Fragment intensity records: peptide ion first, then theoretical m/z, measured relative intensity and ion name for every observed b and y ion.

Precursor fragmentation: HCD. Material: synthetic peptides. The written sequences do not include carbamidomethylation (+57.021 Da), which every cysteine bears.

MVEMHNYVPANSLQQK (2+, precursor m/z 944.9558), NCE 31
<peaks>
'147.113': 37 (y1)
'231.116': 86 (b2)
'275.171': 95 (y2)
'360.159': 202 (b3)
'403.230': 84 (y3)
'491.199': 31 (b4)
'516.314': 69 (y4)
'603.346': 86 (y5)
'628.258': 185 (b5)
'687.302': 50 (b12^2+)
'699.860': 107 (y12^2+)
'717.389': 72 (y6)
'742.301': 240 (b6)
'765.380': 30 (y13^2+)
'788.426': 31 (y7)
'829.901': 47 (y14^2+)
'879.436': 18 (y15^2+)
'885.479': 999 (y8)
'905.364': 364 (b7)
'984.547': 184 (y9)
'1004.433': 648 (b8)
'1147.611': 167 (y10)
'1172.523': 18 (b10)
'1261.654': 161 (y11)
'1286.566': 17 (b11)
'1373.598': 28 (b12)
'1398.712': 75 (y12)
'1486.682': 27 (b13)
'1614.740': 15 (b14)
</peaks>

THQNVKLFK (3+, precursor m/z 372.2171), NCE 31
<peaks>
'147.113': 900 (y1)
'204.136': 52 (y3^2+)
'239.114': 999 (b2)
'294.181': 918 (y2)
'367.172': 352 (b3)
'407.265': 603 (y3)
'411.235': 201 (b7^2+)
'438.769': 112 (y7^2+)
'481.215': 551 (b4)
'507.298': 353 (y8^2+)
'535.360': 329 (y4)
'580.284': 405 (b5)
'634.429': 71 (y5)
'708.379': 54 (b6)
'748.472': 114 (y6)
</peaks>

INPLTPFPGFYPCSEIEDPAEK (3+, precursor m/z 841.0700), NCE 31
<peaks>
'147.113': 92 (y1)
'228.134': 153 (b2)
'276.155': 94 (y2)
'325.187': 25 (b3)
'347.193': 39 (y3)
'444.245': 999 (y4)
'559.272': 164 (y5)
'637.782': 696 (y11^2+)
'688.315': 172 (y6)
'719.314': 87 (y12^2+)
'801.399': 240 (y7)
'869.885': 116 (y15^2+)
'930.441': 119 (y8)
'1017.474': 320 (y9)
'1099.012': 22 (y19^2+)
'1177.504': 219 (y10)
'1274.557': 560 (y11)
'1437.620': 49 (y12)
'1738.763': 33 (y15)
</peaks>